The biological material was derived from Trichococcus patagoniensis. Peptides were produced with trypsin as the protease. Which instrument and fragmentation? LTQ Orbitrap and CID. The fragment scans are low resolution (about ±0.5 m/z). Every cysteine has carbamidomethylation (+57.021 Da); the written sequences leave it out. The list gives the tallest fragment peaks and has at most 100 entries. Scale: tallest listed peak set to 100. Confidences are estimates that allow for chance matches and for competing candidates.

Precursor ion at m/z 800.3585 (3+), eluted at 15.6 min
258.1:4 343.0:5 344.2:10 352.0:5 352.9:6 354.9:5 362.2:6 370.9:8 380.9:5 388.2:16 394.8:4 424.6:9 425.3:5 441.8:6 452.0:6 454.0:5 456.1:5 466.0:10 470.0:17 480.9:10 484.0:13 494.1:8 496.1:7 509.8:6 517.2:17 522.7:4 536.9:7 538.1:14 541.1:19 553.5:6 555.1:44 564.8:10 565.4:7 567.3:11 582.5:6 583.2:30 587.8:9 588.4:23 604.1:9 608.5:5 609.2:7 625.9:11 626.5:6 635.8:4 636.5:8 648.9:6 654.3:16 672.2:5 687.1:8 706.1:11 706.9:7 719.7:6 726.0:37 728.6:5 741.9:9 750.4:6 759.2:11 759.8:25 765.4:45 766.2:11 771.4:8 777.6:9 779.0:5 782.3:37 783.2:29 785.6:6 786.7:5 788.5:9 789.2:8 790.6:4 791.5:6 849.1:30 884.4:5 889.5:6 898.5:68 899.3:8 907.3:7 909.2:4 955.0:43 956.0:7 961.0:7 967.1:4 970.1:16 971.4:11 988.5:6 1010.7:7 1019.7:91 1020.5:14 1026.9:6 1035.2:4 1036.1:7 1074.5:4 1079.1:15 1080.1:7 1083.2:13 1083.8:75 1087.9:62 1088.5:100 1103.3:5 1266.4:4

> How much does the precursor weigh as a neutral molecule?
The value is 2398.054 Da, the product of (m/z − 1.00728) and 3.

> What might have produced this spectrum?
- SHHVCASCGHYDGEVVIEKQS, confident

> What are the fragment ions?
ion	m/z
y18++ or b18++	1019.7
b19++	1083.8
b16++	898.5
y19++	1087.9
b17++	955.0
y19+++ or b13-H2O++	726.0
b15++	849.1
y14+++	541.1
y17++	970.1
y19-H2O++	1079.1
b12++	706.1
y9-NH3	971.4
b10++	567.3
y3-H2O or b3-H2O	344.2
y9	988.5
b11++	648.9

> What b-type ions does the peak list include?
b10, b11, b12, b15, b16, b17 and b19.